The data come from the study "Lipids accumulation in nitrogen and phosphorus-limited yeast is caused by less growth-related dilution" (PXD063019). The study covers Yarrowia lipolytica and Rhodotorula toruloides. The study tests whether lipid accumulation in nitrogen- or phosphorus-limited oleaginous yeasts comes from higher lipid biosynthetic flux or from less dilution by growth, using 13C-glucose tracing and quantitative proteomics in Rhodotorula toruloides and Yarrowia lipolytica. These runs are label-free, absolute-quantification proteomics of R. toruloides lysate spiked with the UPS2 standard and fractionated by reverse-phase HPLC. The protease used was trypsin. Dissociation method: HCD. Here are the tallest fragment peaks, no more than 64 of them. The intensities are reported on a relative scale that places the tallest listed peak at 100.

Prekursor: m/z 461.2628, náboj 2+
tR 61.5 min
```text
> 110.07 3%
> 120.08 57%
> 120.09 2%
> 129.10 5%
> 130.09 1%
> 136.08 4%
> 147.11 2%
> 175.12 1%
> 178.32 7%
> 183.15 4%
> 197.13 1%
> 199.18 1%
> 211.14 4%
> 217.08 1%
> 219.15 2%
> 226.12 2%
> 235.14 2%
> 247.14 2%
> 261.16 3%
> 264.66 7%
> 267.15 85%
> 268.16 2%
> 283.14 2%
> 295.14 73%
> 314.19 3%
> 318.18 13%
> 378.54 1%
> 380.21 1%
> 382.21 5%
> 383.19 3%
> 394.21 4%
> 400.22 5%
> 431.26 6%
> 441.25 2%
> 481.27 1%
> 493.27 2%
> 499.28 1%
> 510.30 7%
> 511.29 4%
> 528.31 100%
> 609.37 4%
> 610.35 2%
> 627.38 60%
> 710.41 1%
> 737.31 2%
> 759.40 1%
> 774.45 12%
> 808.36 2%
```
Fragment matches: {"528.31": "y5", "267.15": "a2", "295.14": "b2", "627.38": "y6", "120.08": "immonium F", "318.18": "y3", "774.45": "y7", "264.66": "y5(2+)", "431.26": "y4", "382.21": "internal PLGN", "129.10": "y1-H2O", "511.29": "y5-NH3", "183.15": "internal PL-CO", "211.14": "internal PL", "394.21": "b3", "261.16": "y2", "314.19": "y6(2+)", "610.35": "y6-NH3", "147.11": "y1", "219.15": "internal FV-CO", "247.14": "internal FV", "197.13": "internal VP", "130.09": "y1-NH3"}
Putative peptide: FFVPLGNK
Confidence in the match: 0.99
PTMs: none
Theoretical neutral mass: 920.5120 Da
Mass error: -1.0 ppm
Matched intensity: 88%
Bond coverage: 7 of 7
Stretches of unproven order: none